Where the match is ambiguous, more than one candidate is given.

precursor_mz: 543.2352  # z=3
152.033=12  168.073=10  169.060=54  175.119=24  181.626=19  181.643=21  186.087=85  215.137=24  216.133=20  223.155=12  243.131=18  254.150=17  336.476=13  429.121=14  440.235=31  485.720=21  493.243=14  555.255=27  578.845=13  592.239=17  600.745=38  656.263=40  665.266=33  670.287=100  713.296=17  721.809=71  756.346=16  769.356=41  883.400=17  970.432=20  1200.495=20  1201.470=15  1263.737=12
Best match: GQLEDDSNVDDQHR (99%)
Modifications: none
Error: -2.0 ppm
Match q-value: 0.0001
Source protein: Uncharacterized protein YGR126W (YGR126W, P53274)
Taxon: Saccharomyces cerevisiae
What each peak is: 169.060 is b(2)-NH3, 175.119 is y(1), 186.087 is b(2), 215.137 is int(LE-CO), 243.131 is int(LE), 440.235 is y(3), 485.720 is y(8)^2, 600.745 is y(10)^2, 656.263 is y(11)-H2O^2, 665.266 is y(11)^2, 670.287 is y(5), 713.296 is y(12)-NH3^2, 721.809 is y(12)^2, 769.356 is y(6), 883.400 is y(7), 970.432 is y(8), 1200.495 is y(10)

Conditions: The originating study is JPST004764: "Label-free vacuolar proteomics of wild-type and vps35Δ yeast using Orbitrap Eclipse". The sample was taken from Saccharomyces cerevisiae. Sample details: strain: BY4741; material: isolated vacuoles; genotype: vps35 deletion; time: stationary phase. The proteins underwent trypsin digestion. Instrument = Orbitrap Eclipse; fragmentation = HCD.